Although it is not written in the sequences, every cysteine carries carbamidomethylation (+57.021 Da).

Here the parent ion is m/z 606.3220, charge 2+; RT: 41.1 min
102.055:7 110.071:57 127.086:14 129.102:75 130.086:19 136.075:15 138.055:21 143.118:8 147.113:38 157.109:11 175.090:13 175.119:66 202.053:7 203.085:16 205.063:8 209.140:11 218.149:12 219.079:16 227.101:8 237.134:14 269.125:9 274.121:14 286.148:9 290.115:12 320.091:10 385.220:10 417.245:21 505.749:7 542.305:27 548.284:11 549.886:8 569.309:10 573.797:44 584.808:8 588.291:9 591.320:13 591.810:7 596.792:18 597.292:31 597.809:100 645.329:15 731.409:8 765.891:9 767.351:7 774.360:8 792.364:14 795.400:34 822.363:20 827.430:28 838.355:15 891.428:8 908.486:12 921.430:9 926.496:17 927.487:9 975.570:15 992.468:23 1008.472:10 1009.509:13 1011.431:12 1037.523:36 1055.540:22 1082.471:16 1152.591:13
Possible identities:
  REVPSPELER (prob. 99%)
Mods: none | Chemical formula: C51H86N16O18 | Backbone bonds with an ion: 7 of 9 | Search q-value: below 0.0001 | Neutral mass: 1210.629 Da | Order not fixed by the main ion series: P4-S5, P6-E7
Labelled peaks: 597.809: prec-NH3++; 175.119: y1; 1037.523: b9; 795.400: b7; 827.430: y7; 1055.540: y9; 417.245: y3; 926.496: y8; 908.486: b8; 157.109: y1-H2O; 569.309: b5; 385.220: b3; 269.125: b2-NH3; 286.148: b2; 102.055: immonium E

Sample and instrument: Digest: trypsin. Note that the data were acquired on Orbitrap Exploris 480 with HCD fragmentation.